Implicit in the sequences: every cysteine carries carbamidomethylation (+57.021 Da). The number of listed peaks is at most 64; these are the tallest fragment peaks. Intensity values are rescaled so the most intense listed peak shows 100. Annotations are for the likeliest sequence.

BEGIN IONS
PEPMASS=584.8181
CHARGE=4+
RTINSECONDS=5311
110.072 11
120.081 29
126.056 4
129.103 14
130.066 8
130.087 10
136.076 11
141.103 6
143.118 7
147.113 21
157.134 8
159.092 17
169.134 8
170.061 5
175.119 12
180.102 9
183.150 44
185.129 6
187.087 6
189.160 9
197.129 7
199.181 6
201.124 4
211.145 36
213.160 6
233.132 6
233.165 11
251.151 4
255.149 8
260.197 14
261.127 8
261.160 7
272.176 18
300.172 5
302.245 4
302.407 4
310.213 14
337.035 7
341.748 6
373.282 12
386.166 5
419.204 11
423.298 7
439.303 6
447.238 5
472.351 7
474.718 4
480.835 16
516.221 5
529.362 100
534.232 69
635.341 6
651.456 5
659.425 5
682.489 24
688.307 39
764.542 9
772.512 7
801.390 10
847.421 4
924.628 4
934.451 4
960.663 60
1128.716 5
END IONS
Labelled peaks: [(534.23, "b4+"), (688.31, "b6+"), (120.08, "immonium F"), (682.49, "y6+"), (147.11, "y1+"), (129.10, "y1-H2O+"), (260.20, "y2+"), (310.21, "int PLV"), (373.28, "y3+"), (419.20, "b3+"), (801.39, "b7+"), (130.09, "y1-NH3+"), (423.30, "int PLVL"), (472.35, "y4+"), (341.75, "y6++"), (1128.72, "y9+"), (516.22, "b4-H2O+"), (447.24, "int GFK[GG]"), (924.63, "y7+"), (474.72, "b8++")]
Candidates:
* RFDDPGLM[Oxidation]LM[Oxidation]GFK[GG]PLVLLK | 0.99
Modified residues: oxidation on M8, oxidation on M10 and a diglycine remnant of ubiquitin on K13
Formula: C107H174N26O28S2
Theoretical neutral mass: 2335.2432 Da
Share of listed intensity explained: 37%
Cleavages seen: 12 of 18
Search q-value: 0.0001
Protein match: X-ray repair cross-complementing protein 6 (XRCC6, P12956)
Protein positions: 339-357
Protein's organism: Homo sapiens

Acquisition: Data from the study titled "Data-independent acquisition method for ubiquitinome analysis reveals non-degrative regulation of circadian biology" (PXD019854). Taxon: Homo sapiens. The study develops a data-independent acquisition workflow for antibody-enriched diGly (ubiquitin remnant) peptides and applies it to TNF signaling and the circadian ubiquitinome in human cell lines. Sample conditions: strain: U2OS; material: cells; treatment: MG132 (proteasome inhibitor); dose: 10 µM; time: 4 h; medium: DMEM with 10% fetal bovine serum; extract: diGly (K-ε-GG) antibody enrichment; fraction: pool P1. For digestion, trypsin was used. Fragmentation: HCD; instrument: Q Exactive.